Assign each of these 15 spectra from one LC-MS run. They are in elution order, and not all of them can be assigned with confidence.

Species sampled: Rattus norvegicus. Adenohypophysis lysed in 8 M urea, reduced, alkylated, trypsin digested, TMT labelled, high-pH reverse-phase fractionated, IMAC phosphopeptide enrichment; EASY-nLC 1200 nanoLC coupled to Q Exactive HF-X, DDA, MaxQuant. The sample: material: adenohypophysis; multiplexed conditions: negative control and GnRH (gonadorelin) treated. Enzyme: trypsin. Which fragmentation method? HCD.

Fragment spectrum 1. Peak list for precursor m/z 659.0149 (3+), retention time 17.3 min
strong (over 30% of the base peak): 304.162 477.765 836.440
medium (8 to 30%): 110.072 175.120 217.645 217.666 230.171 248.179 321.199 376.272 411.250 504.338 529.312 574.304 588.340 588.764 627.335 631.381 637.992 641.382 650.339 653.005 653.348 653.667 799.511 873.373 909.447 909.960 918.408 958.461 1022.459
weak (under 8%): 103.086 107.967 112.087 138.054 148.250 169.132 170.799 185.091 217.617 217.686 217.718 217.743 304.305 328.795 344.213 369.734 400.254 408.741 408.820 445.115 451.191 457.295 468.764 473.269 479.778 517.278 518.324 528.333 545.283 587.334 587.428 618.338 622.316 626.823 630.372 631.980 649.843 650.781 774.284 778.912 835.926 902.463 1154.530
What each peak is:
304.16  y2
836.44  b11 2+
175.12  y1
411.25  b3 2+
230.17  tag ion
110.07  imm H
653.35  p-NH3 3+
653.01  p-H2O 3+
529.31  b5 2+
918.41  y8
1154.53  y10
479.78  b4 2+
587.43  b1
112.09  imm R-NH3
451.19  y8-NH3 2+
778.91  b10 2+
Candidate: (+229.16)-K(+229.16)PDHVPVSSEDER + a sodium ion in place of a proton (+21.982 Da) (site open) (90%)

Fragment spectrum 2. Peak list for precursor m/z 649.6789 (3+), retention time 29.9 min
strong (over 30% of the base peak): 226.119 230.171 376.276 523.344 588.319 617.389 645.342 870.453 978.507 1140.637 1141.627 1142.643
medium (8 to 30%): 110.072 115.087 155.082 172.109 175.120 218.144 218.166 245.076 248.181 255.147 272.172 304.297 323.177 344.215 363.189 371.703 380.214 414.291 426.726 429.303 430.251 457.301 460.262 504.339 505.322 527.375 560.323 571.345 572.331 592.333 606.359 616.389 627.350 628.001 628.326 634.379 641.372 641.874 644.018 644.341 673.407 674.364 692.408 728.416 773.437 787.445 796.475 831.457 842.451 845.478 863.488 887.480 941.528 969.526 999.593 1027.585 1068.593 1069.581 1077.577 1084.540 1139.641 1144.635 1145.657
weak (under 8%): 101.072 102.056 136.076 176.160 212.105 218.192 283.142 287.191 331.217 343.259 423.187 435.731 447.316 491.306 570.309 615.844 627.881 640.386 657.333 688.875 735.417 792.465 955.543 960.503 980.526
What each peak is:
645.34  b4
230.17  tag ion
376.28  y1
870.45  b6
523.34  y2
588.32  b3
978.51  y6
842.45  a6
863.49  y5
634.38  y3-NH3
460.26  b2
969.53  b7
1077.58  y7
845.48  y5-H2O
941.53  a7
560.32  a3
1084.54  b8
101.07  imm Q
102.06  imm E
283.14  int(QGP)
960.50  y6-H2O
570.31  b3-H2O
331.22  b1
Candidate: (+229.16)-TEQGPQVDET(-18.01)QFK(+229.16) (50%); alternatively (+229.16)-TEQGPQVDE(-18.01)TQFK(+229.16) (40%)
Too few site-determining ions to place the modification firmly.

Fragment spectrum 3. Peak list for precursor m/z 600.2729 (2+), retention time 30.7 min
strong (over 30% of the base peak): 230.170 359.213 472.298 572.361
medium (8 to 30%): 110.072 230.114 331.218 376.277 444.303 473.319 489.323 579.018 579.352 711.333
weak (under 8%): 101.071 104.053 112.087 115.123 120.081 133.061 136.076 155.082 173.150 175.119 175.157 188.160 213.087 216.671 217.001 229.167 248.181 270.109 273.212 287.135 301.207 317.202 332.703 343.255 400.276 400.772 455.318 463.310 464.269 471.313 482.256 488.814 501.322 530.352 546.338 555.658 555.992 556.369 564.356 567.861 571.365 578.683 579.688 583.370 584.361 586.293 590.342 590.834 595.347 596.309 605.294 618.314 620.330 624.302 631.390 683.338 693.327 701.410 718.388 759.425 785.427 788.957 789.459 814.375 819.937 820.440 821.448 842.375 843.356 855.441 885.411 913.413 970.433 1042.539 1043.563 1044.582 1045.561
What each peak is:
230.17  tag ion
230.11  y2
711.33  b4
842.38  b5
287.14  y3
913.41  b6
970.43  b7
814.38  a5
213.09  y2-NH3
624.30  b3
683.34  a4
133.06  y1
104.05  imm M
317.20  b1
120.08  imm F
464.27  b2
693.33  b4-H2O
270.11  y3-NH3
885.41  a6
596.31  a3
Candidate: (+229.16)-SFC(+57.02)SMAGPN (90%)
Modifications: a TMT 6/10/11-plex tag on the N-terminus and carbamidomethylation on C3 | Backbone bonds with an ion: 8 of 8

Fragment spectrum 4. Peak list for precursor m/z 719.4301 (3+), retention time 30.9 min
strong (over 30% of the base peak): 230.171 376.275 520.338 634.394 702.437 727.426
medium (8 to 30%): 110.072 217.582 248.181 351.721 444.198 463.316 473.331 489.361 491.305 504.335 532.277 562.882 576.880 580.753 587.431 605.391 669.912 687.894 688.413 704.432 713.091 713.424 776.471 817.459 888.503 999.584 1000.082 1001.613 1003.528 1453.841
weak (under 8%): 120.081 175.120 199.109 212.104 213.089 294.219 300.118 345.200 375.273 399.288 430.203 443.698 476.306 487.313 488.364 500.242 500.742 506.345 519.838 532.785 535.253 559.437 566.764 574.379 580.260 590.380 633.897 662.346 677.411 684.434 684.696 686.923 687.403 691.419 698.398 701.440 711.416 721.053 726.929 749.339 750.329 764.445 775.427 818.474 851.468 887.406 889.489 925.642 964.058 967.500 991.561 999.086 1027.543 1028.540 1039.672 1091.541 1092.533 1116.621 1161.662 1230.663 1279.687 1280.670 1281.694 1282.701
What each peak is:
702.44  y4
727.43  b9 2+
634.39  b7 2+
376.28  y1
520.34  b5 2+
230.17  tag ion
587.43  b1
713.42  p-NH3 3+
576.88  b6 2+
1003.53  y7
888.50  y6
351.72  y4 2+
817.46  y5
463.32  b4 2+
669.91  b8 2+
504.34  y2
605.39  y3
1453.84  b9
713.09  p-H2O 3+
294.22  b1 2+
399.29  b3 2+
1116.62  y8
213.09  int(DP)
487.31  y2-NH3
684.43  y4-H2O
559.44  a1
1230.66  y9
199.11  int(PT)
1039.67  b5
Candidate: (+229.16)-K(+229.16)PLQNIDADPTQK(+229.16) as its M+1 isotope (99%)
Modifications: a TMT 6/10/11-plex tag on the N-terminus, a TMT 6/10/11-plex tag on K1 and a TMT 6/10/11-plex tag on K13 | Backbone bonds with an ion: 11 of 12

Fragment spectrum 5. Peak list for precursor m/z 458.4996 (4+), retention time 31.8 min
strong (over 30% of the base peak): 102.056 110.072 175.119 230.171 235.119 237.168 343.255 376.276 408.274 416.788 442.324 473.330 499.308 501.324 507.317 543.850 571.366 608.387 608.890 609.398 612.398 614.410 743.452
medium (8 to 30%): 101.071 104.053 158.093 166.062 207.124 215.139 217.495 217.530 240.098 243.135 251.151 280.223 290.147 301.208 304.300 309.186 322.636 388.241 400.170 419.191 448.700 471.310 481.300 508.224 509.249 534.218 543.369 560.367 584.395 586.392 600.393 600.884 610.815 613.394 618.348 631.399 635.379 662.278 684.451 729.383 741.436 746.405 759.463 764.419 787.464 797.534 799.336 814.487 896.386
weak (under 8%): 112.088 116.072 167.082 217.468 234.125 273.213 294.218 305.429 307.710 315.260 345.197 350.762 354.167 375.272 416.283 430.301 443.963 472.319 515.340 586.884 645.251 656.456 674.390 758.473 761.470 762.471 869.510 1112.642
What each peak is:
175.12  y1
102.06  imm E
110.07  imm H
571.37  b3
230.17  tag ion
507.32  b7-H2O 2+
343.26  b1
442.32  b2
896.39  y7
684.45  b4
158.09  y1-NH3
662.28  y5
448.70  y7 2+
290.15  y2
797.53  b5
508.22  y8-H2O 2+
534.22  y4
101.07  imm Q
543.37  a3
400.17  y6 2+
419.19  y3
799.34  y6
322.64  y5-H2O 2+
645.25  y5-NH3
656.46  a4
315.26  a1
112.09  imm R-NH3
Candidate: (+229.16)-LVELIHPHQDEDR as its M+1 isotope (99%)
Modifications: a TMT 6/10/11-plex tag on the N-terminus | Backbone bonds with an ion: 12 of 12

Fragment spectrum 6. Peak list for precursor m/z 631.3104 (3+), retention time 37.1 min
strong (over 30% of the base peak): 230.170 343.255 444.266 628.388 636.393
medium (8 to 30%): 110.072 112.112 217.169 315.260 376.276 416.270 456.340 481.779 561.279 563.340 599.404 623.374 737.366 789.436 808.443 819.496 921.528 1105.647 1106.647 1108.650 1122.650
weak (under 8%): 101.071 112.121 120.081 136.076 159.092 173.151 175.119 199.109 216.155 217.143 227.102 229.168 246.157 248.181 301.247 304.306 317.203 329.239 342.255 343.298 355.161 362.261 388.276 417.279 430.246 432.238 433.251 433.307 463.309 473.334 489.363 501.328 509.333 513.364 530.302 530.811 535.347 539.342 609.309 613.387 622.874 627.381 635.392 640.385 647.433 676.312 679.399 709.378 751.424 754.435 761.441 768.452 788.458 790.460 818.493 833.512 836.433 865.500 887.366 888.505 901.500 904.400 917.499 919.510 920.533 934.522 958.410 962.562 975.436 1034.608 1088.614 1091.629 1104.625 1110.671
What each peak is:
230.17  tag ion
563.34  b3
561.28  y4
789.44  b5
416.27  b2
101.07  imm Q
120.08  imm F
175.12  y1
676.31  y5
975.44  y8
432.24  y3
904.40  y7
535.35  a3
317.20  b1
246.16  y2
917.50  b6
761.44  a5
887.37  y7-NH3
388.28  a2
159.09  imm W
958.41  y8-NH3
Candidate: (+229.16)-SVFPEQANNN(+0.98)EWAR (80%)

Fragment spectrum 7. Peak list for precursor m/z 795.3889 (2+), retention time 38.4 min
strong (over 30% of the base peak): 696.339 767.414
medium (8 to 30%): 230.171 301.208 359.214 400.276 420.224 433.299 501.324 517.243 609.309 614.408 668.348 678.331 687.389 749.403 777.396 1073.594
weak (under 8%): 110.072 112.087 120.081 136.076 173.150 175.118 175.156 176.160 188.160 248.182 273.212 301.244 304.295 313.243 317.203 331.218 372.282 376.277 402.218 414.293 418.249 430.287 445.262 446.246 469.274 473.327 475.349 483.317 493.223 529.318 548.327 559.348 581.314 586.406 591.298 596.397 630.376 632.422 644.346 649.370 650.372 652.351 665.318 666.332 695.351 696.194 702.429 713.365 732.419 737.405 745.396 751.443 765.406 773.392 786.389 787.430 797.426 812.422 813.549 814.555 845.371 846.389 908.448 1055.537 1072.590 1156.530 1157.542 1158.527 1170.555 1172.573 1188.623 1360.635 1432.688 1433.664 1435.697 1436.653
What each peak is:
230.17  tag ion
517.24  y5-H2O
501.32  b3
420.22  y4
745.40  b5
845.37  y7
175.12  y1
1170.56  b8
786.39  p-H2O 2+
317.20  b1
630.38  b4
430.29  b2
136.08  imm Y
120.08  imm F
473.33  a3
908.45  b6
1055.54  b7
483.32  b3-H2O
112.09  imm R-NH3
Candidate: (+229.16)-SLAEN(+0.98)YFDSTGR (99%)
Modifications: a TMT 6/10/11-plex tag on the N-terminus and deamidation on N5 | Backbone bonds with an ion: 9 of 11

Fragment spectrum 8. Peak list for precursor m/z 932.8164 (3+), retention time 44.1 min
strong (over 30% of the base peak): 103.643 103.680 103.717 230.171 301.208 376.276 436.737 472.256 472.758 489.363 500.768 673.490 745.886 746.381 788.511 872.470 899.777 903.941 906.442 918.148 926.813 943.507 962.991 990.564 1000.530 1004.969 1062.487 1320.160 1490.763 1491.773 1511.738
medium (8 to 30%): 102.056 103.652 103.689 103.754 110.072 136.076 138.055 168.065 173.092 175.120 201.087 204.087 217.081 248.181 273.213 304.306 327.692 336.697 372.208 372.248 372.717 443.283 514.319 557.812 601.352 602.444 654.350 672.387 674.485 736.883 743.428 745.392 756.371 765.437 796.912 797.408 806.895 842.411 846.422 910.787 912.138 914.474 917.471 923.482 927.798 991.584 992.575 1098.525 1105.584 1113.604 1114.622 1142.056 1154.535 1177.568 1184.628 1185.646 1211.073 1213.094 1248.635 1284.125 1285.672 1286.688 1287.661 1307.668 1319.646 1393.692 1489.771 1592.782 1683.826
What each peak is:
376.28  y1
230.17  tag ion
673.49  y4
1000.53  b10
926.81  p-H2O 3+
990.56  y7
872.47  b8
489.36  y2
962.99  y17 2+
301.21  b1
788.51  y5
943.51  b9
1511.74  y12
743.43  b7
756.37  y12 2+
672.39  b6
443.28  b3
514.32  b4
1248.64  y24 2+
1098.53  y20 2+
1113.60  b11
601.35  b5
602.44  y3
1105.58  y8
1142.06  y21 2+
372.25  b2
806.90  y13 2+
1184.63  b12
1285.67  b13
273.21  a1
1177.57  y22 2+
1213.09  y23 2+
842.41  y14 2+
102.06  imm E
1683.83  y14
Candidate: (+229.16)-AAAASAAEAGIATPGTEDSDDALLK(+229.16) + a sodium ion in place of a proton (+21.982 Da) (site open) (90%)

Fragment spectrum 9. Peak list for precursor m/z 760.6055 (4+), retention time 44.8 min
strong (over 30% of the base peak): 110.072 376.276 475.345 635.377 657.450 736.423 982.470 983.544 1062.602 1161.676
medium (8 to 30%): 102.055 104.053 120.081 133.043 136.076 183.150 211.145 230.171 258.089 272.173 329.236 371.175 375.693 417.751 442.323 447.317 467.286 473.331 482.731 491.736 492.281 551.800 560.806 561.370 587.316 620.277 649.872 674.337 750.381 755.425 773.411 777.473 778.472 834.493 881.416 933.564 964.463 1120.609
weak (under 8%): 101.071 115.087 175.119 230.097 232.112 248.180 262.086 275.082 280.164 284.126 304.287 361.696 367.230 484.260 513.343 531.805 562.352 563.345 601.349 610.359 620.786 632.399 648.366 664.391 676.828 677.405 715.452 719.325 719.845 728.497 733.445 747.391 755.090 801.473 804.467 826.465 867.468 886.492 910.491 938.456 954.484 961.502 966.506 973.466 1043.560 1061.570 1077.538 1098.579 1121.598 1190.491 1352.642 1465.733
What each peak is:
376.28  y1
110.07  imm H
475.35  y2
635.38  y3
982.47  b6
736.42  y4
230.17  tag ion
750.38  b4
136.08  imm Y
104.05  imm M
881.42  b5
133.04  imm C(cam)
587.32  b3
371.18  int(PC(+57.02)I)
964.46  b6-H2O
375.69  b4 2+
482.73  b6-H2O 2+
620.28  b8 2+
491.74  b6 2+
484.26  int(PC(+57.02)IL)
867.47  y5
367.23  b1
1352.64  b9
676.83  b9 2+
1465.73  b10
Candidate: (+229.16)-HGYYMTPC(+57.02)ILTNC(+57.02)TDDMTC(+57.02)VK(+229.16) as its M+1 isotope (90%); alternatively (+229.16)-HGYYMTPC(+57.02)ILTN(+0.98)C(+57.02)TDDMTC(+57.02)VK(+229.16) (5%)
A deamidated peptide is hard to tell from a heavier isotope of the unmodified one.
Modifications: a TMT 6/10/11-plex tag on the N-terminus, carbamidomethylation on C8, carbamidomethylation on C13, carbamidomethylation on C19 and a TMT 6/10/11-plex tag on K21 | Backbone bonds with an ion: 13 of 20

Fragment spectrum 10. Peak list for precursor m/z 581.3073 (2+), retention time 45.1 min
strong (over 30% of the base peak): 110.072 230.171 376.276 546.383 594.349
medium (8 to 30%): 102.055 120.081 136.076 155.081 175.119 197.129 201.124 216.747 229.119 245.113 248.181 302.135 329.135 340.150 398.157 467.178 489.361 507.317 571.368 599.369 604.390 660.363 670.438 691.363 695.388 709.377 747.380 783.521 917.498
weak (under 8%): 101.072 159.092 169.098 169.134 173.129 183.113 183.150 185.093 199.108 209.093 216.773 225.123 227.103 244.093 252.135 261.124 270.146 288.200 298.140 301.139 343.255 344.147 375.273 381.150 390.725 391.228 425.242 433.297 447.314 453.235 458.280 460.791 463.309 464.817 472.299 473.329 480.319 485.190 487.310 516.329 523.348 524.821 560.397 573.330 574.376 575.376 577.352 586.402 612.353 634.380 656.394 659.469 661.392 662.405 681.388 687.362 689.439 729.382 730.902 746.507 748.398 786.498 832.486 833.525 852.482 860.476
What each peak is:
230.17  tag ion
245.11  y2
102.06  imm E
660.36  b4
917.50  b7
302.14  y3
227.10  y2-H2O
860.48  b6
832.49  a6
729.38  b5-H2O
Candidate: (+229.16)-ALMDSLGPE (35%)

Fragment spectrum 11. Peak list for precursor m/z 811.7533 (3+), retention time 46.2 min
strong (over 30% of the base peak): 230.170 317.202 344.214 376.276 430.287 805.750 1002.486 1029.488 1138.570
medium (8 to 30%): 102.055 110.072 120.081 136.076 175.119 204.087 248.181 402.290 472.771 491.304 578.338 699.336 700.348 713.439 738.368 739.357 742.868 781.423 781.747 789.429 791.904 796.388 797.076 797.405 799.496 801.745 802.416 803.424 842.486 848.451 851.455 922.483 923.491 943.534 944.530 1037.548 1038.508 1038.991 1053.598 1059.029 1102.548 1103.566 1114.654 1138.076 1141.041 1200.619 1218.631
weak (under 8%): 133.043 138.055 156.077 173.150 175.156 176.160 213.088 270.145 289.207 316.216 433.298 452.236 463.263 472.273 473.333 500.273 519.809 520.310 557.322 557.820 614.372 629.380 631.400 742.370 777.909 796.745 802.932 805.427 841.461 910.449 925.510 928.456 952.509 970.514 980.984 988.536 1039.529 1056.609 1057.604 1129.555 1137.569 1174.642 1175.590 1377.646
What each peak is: -
Candidate: not identified

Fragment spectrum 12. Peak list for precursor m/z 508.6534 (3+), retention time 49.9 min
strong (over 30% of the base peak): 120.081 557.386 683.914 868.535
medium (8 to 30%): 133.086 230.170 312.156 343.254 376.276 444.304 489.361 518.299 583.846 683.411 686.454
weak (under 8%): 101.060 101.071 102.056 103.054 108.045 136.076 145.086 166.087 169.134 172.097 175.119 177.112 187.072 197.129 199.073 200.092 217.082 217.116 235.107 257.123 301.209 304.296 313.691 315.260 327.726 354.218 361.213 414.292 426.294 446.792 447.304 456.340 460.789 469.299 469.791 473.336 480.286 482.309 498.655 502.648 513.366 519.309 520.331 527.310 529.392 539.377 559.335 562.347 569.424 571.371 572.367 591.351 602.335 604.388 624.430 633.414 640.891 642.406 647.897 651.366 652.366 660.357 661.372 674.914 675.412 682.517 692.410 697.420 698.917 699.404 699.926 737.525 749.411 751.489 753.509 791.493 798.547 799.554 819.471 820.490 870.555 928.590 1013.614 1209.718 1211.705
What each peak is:
230.17  tag ion
376.28  y1
489.36  y2
343.25  b1
591.35  y8 2+
315.26  a1
502.65  p-H2O 3+
456.34  b2
569.42  b3
604.39  y3
Candidate: (+229.16)-ILLISEDLK(+229.16) + a sodium ion in place of a proton (+21.982 Da) (site open) (40%)

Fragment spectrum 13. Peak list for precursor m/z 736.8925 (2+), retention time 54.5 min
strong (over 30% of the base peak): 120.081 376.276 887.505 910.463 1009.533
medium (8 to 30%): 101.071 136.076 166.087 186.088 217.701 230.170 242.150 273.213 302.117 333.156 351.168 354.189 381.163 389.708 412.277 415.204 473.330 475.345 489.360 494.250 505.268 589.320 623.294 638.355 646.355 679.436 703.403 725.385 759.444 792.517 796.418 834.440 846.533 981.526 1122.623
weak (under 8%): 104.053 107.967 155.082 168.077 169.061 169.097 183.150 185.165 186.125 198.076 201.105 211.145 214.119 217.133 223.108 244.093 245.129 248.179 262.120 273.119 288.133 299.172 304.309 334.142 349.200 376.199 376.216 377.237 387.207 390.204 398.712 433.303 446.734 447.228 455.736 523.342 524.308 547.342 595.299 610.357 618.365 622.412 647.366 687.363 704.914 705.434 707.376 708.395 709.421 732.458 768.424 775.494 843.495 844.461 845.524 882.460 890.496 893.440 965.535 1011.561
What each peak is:
910.46  b6
1009.53  b7
120.08  imm F
230.17  tag ion
333.16  y3-H2O
796.42  b5
166.09  y1
725.39  b4
1122.62  b8
638.36  b3
101.07  imm Q
351.17  y3
707.38  b4-H2O
223.11  y2
447.23  y4-NH3
377.24  b1
334.14  y3-NH3
273.12  int(NSA)
610.36  a3
768.42  a5
299.17  int(LQG)
524.31  b2
893.44  b6-NH3
Candidate: (+229.16)-FFNSANVLQGF (99%)
Modifications: a TMT 6/10/11-plex tag on the N-terminus | Backbone bonds with an ion: 10 of 10

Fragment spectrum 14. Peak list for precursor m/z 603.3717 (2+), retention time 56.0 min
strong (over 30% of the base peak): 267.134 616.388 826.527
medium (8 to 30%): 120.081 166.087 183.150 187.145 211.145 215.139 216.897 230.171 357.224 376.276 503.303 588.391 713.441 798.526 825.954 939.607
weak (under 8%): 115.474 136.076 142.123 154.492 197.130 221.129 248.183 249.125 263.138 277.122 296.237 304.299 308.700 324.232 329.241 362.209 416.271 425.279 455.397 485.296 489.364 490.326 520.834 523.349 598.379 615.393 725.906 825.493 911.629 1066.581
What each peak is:
616.39  b4
826.53  b6
267.13  y2
166.09  y1
230.17  tag ion
503.30  b3
215.14  int(IT)
713.44  b5
120.08  imm F
798.53  a6
939.61  b7
588.39  a4
211.15  int(LP)
187.15  int(IT-CO)
183.15  int(LP-CO)
329.24  b1
598.38  b4-H2O
249.13  y2-H2O
362.21  y3-H2O
485.30  b3-H2O
416.27  b2
425.28  int(PIIT)
197.13  int(IT-H2O)
Candidate: (+229.16)-VSSLPIITF (99%)
Modifications: a TMT 6/10/11-plex tag on the N-terminus | Backbone bonds with an ion: 8 of 8

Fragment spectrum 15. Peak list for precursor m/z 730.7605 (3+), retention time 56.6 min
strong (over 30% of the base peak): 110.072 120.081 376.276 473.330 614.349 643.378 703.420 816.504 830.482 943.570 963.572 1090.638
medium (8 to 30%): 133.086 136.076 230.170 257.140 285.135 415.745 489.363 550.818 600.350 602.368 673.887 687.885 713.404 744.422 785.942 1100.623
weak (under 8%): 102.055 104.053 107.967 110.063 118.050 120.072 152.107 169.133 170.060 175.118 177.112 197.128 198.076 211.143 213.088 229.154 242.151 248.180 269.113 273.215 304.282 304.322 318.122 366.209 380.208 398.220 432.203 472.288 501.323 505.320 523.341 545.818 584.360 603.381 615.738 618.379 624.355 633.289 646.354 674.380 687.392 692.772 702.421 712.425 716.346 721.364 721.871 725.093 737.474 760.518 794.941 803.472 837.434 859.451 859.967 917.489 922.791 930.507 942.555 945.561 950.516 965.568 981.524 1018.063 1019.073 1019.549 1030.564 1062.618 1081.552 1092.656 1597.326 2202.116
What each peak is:
473.33  y2
110.07  imm H
703.42  y4
1090.64  b8
816.50  y5
943.57  b7
376.28  y1
963.57  y6
830.48  b6
120.08  imm F
614.35  b9 2+
687.89  b10 2+
230.17  tag ion
602.37  b4
285.14  int(FH)
713.40  b5-H2O
1100.62  y7
785.94  b12-H2O 2+
257.14  int(FH-CO)
550.82  y7 2+
744.42  b11 2+
584.36  b4-H2O
945.56  y6-H2O
501.32  b3
794.94  b12 2+
102.06  imm E
398.22  int(LFH)
624.36  y8 2+
432.20  int(FHF)
Candidate: (+229.16)-SALTEVLFHFLTEPK(+229.16) (99%)
Modifications: a TMT 6/10/11-plex tag on the N-terminus and a TMT 6/10/11-plex tag on K15 | Backbone bonds with an ion: 11 of 14